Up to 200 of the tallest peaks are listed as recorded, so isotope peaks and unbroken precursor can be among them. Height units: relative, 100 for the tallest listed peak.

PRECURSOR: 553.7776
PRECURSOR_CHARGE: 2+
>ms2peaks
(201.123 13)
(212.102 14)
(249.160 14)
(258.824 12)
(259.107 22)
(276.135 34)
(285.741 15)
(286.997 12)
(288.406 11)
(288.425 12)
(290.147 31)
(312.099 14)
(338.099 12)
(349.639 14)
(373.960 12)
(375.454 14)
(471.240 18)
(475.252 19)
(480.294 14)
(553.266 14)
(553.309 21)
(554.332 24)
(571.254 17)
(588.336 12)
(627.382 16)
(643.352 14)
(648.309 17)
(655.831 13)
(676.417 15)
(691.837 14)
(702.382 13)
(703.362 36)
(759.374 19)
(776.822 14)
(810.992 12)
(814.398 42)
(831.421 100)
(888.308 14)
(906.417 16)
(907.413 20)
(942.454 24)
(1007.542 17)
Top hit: FQQDIEAQK
Conf.: high, 99%
Alternative assignments: none
Formula: C48H75N13O17
Precursor mass error: +0.2 ppm
Matched intensity: 38%
Protein: Histone-lysine N-methyltransferase, H3 lysine-4 specific (SET1, P38827)
Organism: Saccharomyces cerevisiae
Marked peaks: 259.107 is b2-NH3+, 276.135 is b2+, 471.240 is y8-H2O++, 475.252 is y4+, 588.336 is y5+, 703.362 is y6+, 814.398 is y7-NH3+, 831.421 is y7+, 942.454 is y8-NH3+

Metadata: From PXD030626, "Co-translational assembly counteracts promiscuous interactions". Source species: Saccharomyces cerevisiae. Sample details: material: affinity pull-down eluate. Enzyme: trypsin. Data acquired on Orbitrap Fusion Lumos. Peaks come from MaxQuant's processed lists, in which most multiply charged fragments are given as 1+.